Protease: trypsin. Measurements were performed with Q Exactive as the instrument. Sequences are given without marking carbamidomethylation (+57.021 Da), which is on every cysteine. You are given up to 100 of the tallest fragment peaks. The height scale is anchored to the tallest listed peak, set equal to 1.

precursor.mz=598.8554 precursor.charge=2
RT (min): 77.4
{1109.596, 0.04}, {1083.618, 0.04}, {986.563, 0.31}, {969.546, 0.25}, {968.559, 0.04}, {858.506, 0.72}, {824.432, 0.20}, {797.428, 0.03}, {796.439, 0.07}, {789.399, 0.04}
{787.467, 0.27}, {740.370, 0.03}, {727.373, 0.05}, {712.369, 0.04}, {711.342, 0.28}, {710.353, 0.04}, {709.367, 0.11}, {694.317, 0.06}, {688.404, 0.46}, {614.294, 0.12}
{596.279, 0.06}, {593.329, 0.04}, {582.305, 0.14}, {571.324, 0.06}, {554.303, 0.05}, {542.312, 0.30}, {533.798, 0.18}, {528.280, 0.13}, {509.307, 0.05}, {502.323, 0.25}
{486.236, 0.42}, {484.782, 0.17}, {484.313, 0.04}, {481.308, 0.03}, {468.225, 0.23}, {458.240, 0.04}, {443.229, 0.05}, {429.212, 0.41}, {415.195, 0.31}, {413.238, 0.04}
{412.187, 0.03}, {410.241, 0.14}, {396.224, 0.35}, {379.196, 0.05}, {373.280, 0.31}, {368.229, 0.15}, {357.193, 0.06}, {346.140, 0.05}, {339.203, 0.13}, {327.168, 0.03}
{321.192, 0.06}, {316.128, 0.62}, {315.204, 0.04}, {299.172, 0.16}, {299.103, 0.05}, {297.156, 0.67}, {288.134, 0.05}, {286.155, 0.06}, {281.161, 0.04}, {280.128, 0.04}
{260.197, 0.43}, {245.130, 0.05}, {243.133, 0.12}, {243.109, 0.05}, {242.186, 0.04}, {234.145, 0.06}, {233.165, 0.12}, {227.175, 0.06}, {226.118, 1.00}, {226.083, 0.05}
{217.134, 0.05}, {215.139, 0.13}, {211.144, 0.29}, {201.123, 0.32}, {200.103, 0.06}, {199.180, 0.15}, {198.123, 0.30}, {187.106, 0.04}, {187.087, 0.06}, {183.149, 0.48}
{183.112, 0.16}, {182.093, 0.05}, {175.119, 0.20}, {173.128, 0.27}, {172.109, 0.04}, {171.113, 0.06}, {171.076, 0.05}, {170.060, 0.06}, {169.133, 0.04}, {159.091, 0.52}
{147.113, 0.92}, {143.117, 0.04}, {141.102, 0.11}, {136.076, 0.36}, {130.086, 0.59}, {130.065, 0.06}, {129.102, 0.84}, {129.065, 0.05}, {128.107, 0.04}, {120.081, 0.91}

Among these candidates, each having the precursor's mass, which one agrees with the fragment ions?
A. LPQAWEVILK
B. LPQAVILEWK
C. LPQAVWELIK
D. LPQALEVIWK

The answer is C. Matching the b and y ions to the spectrum gives 12 for A, 11 for B, 15 for C and 9 for D.

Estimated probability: 99%
Assignments: y1-H2O at 129.102 | y1-NH3 at 130.086 | y1 at 147.113 | imm W at 159.091 | a2 at 183.149 | b2 at 211.144 | y2-H2O at 242.186 | y2 at 260.197 | internal PQA at 297.156 | internal QAV at 299.172 | b3-H2O at 321.192 | b3 at 339.203 | internal AVW at 357.193 | y3 at 373.280 | internal PQAV at 396.224 | b4 at 410.241 | internal VWE at 415.195 | internal WEL at 429.212 | y4-H2O at 484.313 | y8-H2O 2+ at 484.782 | internal AVWE at 486.236 | y4 at 502.323 | b5 at 509.307 | internal VWEL at 528.280 | y9-NH3 2+ at 533.798 | y9 2+ at 542.312 | internal PQAVW at 582.305 | y5 at 688.404 | internal PQAVWE at 711.342 | y6 at 787.467 | a7 at 796.439 | b7 at 824.432 | y7 at 858.506 | y8-H2O at 968.559 | y8-NH3 at 969.546 | y8 at 986.563 | y9 at 1083.618